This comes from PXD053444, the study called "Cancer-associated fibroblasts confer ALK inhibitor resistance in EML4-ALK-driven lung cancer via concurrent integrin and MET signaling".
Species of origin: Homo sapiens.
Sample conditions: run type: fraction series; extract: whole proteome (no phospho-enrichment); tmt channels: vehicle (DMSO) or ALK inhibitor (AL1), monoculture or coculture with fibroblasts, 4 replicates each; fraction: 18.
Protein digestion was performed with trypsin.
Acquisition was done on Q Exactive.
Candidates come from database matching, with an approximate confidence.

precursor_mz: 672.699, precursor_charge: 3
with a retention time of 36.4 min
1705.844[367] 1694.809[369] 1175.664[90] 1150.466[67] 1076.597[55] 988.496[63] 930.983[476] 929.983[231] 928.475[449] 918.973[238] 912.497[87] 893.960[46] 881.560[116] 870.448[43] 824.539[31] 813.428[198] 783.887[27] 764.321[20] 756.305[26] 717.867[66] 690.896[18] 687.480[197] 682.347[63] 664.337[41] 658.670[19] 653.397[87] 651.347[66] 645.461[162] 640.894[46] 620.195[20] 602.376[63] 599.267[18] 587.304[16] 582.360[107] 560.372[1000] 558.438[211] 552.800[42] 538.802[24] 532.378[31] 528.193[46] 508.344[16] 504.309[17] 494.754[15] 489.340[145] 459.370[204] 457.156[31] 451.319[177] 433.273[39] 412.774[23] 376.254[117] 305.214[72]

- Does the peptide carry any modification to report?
  Yes, report a TMTpro tag on the N-terminus, carbamidomethylation on C4, carbamidomethylation on C9 and a TMTpro tag on K12.

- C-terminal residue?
  Lysine, written K.

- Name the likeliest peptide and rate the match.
  [TMTpro]-QARC[Carbamidomethyl]QGVVC[Carbamidomethyl]AMK[TMTpro]
Confidence: almost certain

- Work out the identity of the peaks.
  451.319 (y1) | 582.360 (y2) | 653.397 (y3) | 813.428 (y4) | 912.497 (y5) | 433.273 (b1) | 504.309 (b2) | 552.800 (b7(2+)) | 682.347 (b9(2+)) | 717.867 (b10(2+)) | 988.496 (b6-NH3) | 494.754 (b6-NH3(2+)) | 305.214 (intact tag)

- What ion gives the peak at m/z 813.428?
  m/z 813.428 is due to y4, that is, the last 4 residues (CAMK), charge 1+.

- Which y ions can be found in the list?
  y1, y2, y3, y4 and y5.

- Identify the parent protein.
  Cold shock domain-containing protein E1 (CSDE1, O75534), residues 183 to 194.